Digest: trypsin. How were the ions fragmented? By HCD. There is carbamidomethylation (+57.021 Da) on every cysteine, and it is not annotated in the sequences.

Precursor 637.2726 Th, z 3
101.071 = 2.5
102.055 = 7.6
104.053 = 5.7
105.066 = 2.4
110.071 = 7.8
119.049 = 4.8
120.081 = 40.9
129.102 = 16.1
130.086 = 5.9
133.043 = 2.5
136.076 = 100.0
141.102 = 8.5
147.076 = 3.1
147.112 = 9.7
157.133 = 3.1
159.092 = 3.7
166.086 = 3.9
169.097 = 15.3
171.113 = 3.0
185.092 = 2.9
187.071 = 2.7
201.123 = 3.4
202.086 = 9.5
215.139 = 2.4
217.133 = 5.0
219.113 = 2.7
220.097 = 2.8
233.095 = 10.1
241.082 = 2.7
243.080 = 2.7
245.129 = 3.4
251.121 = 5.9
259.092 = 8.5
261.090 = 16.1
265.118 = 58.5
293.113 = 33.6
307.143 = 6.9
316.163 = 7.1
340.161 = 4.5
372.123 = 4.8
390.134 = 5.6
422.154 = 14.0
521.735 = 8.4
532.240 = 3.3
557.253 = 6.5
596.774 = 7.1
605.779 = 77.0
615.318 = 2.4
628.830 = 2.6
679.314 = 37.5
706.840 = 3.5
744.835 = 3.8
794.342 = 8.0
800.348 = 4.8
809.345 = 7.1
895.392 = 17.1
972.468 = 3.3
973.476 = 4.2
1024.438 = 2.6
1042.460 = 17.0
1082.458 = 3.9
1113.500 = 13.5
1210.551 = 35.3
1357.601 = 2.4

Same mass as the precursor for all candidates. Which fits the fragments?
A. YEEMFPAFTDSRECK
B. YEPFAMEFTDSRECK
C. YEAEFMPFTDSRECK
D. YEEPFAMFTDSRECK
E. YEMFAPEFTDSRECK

A. b and y ions that find a matching peak: 16 for A, 10 for B, 10 for C, 12 for D and 10 for E.

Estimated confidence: 99%
Ions assigned:
- y1, 147.11
- y2, 307.14
- y5, 679.31
- y5++, 340.16
- y6, 794.34
- y7, 895.39
- y8, 1042.46
- y8++, 521.74
- y9, 1113.50
- y9++, 557.25
- y10, 1210.55
- y10++, 605.78
- y12++, 744.84
- y13++, 809.35
- b2, 293.11
- b3, 422.15
- y1-H2O, 129.10
- y1-NH3, 130.09
- y8-H2O, 1024.44
- y10-H2O++, 596.77
- y13-H2O++, 800.35
- a2, 265.12
- internal PA-CO, 141.10
- internal PA, 169.10
- internal FP-CO, 217.13
- internal AF, 219.11
- internal EM-CO, 233.10
- internal EE-H2O, 241.08
- internal EM-H2O, 243.08
- internal FP, 245.13
- internal EE, 259.09
- internal EM, 261.09
- internal FPA, 316.16
- internal EEM-H2O, 372.12
- internal EEM, 390.13
- internal PAFTD, 532.24
- imm. E, 102.06
- imm. M, 104.05
- imm. F, 120.08
- imm. C(cam), 133.04
- imm. Y, 136.08